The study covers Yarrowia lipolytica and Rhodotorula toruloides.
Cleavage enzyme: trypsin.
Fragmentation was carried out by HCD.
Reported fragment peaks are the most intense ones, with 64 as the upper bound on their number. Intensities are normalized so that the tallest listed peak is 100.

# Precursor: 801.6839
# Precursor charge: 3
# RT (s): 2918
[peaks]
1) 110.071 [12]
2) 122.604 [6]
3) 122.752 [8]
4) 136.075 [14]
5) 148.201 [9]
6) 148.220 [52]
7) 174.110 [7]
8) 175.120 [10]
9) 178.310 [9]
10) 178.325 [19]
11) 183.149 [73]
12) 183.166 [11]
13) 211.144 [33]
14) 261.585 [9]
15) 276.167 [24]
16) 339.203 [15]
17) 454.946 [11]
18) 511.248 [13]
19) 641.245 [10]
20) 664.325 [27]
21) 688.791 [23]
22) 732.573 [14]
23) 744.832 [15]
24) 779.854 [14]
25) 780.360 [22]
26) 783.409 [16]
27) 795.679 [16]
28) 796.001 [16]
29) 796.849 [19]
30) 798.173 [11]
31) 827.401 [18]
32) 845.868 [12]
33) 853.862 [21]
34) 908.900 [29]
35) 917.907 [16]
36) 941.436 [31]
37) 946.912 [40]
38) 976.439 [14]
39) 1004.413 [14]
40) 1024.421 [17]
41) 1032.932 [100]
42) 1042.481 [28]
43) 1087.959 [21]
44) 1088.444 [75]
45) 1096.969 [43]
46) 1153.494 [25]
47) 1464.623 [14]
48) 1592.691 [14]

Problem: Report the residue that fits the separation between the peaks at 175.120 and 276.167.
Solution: The gap equals 101.047 and corresponds to threonine (T), which has a residue mass of 101.048.

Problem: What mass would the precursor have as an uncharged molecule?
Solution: The calculation (m/z − 1.00728) × 3 returns 2402.030 Da.

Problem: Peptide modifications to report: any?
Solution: Yes; N-ethylmaleimide on C11.

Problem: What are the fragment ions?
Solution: y18++ at 1032.932, y19-NH3++ at 1088.444, a2 at 183.149, y19++ at 1096.969, y16++ at 946.912, b2 at 211.144, y8 at 941.436, y9 at 1042.481, y6 at 664.325, y20++ at 1153.494, y2 at 276.167, y19-H2O++ at 1087.959, y15++ at 853.862, y14++ at 796.849, y7 at 827.401, y18-NH3++ at 1024.421, p-H2O+++ at 795.679, p-NH3+++ at 796.001, b3 at 339.203, y12 at 1464.623, y17++ at 1004.413, y14 at 1592.691, immonium Y at 136.075, b5 at 511.248, immonium H at 110.071, y1 at 175.120

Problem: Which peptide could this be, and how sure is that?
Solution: {"PLQGDWNGAGC[Nethylmaleimide]HTNYSTAETR": "firm"}

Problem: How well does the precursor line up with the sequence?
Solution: m/z (calc) = 801.6855; error = -2.0 ppm.

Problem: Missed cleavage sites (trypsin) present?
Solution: No, none.

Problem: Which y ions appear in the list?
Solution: y1, y2, y6, y7, y8, y9, y12, y14, y15, y16, y17, y18, y19 and y20.

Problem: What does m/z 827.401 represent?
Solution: Peak at m/z 827.401, assigned y7: the last 7 residues (YSTAETR), charge 1+.